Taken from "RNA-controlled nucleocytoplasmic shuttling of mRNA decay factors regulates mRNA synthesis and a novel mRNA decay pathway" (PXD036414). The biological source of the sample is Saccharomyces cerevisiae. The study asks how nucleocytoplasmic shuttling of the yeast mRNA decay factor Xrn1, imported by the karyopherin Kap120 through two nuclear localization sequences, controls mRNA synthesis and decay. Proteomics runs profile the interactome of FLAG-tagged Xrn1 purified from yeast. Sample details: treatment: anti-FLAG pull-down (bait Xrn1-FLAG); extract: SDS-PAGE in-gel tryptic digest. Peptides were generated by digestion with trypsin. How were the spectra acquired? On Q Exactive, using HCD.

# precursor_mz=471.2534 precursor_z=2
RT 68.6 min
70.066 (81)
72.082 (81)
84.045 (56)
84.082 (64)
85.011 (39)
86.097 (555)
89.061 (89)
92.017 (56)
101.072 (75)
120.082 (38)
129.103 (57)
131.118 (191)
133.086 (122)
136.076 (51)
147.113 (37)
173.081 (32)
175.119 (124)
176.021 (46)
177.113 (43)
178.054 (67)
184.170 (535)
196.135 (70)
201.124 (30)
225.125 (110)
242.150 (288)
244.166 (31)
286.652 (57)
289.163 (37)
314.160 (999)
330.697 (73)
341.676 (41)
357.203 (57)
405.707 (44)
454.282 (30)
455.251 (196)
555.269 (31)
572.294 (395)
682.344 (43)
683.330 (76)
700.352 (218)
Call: LQQPWNR
Estimated probability: 0.98
Monoisotopic mass: 940.4879 Da
Error: +4.6 ppm
Explained intensity: 40%
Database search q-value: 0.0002
Protein match: Anaphase-promoting complex subunit CDC16 (CDC16, P09798)
Taxon: Saccharomyces cerevisiae
Neutral mass: 940.492 Da
Order taken from the database: L1-Q2, P4-W5
Labelled peaks: immonium L/I = 86.097 | y4+ = 572.294 | b2+ = 242.150 | y5+ = 700.352 | y1+ = 175.119 | b2-NH3+ = 225.125 | immonium P = 70.066 | y5-NH3+ = 683.330 | immonium Q = 101.072 | y4++ = 286.652 | immonium Q-NH3 = 84.045 | y2+ = 289.163 | y4-NH3+ = 555.269